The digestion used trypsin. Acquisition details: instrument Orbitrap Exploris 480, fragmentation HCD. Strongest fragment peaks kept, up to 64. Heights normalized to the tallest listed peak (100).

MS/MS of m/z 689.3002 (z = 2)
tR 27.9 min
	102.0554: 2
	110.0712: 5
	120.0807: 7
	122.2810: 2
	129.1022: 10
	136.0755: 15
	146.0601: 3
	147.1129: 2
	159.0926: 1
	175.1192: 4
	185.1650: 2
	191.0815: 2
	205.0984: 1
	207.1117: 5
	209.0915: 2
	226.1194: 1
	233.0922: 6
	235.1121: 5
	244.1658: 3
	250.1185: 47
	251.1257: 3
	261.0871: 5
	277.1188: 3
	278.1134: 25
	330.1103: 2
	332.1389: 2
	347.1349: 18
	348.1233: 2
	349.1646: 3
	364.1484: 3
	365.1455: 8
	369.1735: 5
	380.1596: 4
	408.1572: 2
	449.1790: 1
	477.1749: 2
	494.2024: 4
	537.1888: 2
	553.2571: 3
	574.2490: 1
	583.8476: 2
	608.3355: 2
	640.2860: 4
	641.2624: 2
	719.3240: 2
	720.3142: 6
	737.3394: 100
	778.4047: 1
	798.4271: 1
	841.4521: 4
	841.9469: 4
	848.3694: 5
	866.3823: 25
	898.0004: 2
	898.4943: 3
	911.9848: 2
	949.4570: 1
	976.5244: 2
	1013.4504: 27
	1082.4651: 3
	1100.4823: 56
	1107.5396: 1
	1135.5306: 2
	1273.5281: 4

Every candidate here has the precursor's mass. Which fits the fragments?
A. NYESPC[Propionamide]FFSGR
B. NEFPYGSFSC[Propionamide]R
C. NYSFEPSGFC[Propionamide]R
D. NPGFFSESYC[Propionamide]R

Answer: C (NYSFEPSGFC[Propionamide]R).

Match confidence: probable
Fragment annotation:
m/z 102.0554: immonium E
m/z 120.0807: immonium F
m/z 136.0755: immonium Y
m/z 175.1192: y1
m/z 205.0984: internal GF
m/z 250.1185: a2
m/z 261.0871: b2-NH3
m/z 277.1188: internal FE
m/z 278.1134: b2
m/z 332.1389: y2-NH3
m/z 347.1349: b3-H2O
m/z 349.1646: y2
m/z 364.1484: internal SFE
m/z 365.1455: b3
m/z 369.1735: y6^2
m/z 494.2024: b4-H2O
m/z 553.2571: y4
m/z 640.2860: y5
m/z 641.2624: b5
m/z 719.3240: y6-H2O
m/z 720.3142: y6-NH3
m/z 737.3394: y6
m/z 848.3694: y7-H2O
m/z 866.3823: y7
m/z 1013.4504: y8
m/z 1082.4651: y9-H2O
m/z 1100.4823: y9